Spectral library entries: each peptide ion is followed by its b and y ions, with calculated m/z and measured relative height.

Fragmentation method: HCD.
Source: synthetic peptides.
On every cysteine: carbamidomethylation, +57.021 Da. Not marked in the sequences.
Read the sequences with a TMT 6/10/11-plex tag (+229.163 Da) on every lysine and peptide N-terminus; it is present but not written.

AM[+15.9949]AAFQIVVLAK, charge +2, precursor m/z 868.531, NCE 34
301.207 42 b1
376.276 100 y1
447.313 69 y2
448.243 16 b2
519.280 17 b3
560.397 71 y3
590.317 23 b4
659.465 61 y4
737.385 22 b5
758.534 55 y5
865.444 38 b6
871.618 28 y6
978.528 27 b7
999.676 24 y7
1077.596 22 b8
1146.745 25 y8
1176.665 16 b9
1217.782 17 y9
1288.819 16 y10
1289.749 13 b10
1360.786 4 b11

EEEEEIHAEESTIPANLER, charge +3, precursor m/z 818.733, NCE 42
175.119 35 y1
304.162 4 y2
359.213 14 b1
417.246 4 y3
488.255 17 b2
531.289 3 y4
563.267 22 b7++
598.785 8 b8++
602.326 4 y5
617.298 25 b3
663.307 7 b9++
665.336 3 y12++
699.378 33 y6
727.828 4 b10++
746.341 44 b4
812.462 6 y7
875.383 100 b5
913.510 5 y8
988.467 33 b6
1000.542 9 y9
1125.526 1 b7
1129.585 6 y10
1258.627 5 y11
1329.664 9 y12
1466.723 1 y13

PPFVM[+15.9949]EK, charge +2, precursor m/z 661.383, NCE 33
327.223 16 b1
376.276 100 y1
505.318 35 y2
571.344 34 b3
670.413 43 b4
751.422 9 y4
817.448 4 b5
898.491 6 y5
946.491 9 b6
995.543 24 y6

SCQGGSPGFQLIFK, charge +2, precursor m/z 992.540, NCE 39
317.202 35 b1
376.276 90 y1
477.233 30 b2
523.344 100 y2
589.860 1 y8++
605.291 26 b3
636.428 36 y3
662.313 18 b4
719.334 32 b5
749.512 20 y4
806.366 71 b6
877.571 9 y5
960.441 15 b8
1024.639 5 y6
1081.661 3 y7
1107.509 14 b9
1178.714 21 y8
1235.568 20 b10
1265.745 3 y9
1322.767 2 y10
1348.652 9 b11
1379.788 3 y11
1461.736 4 b12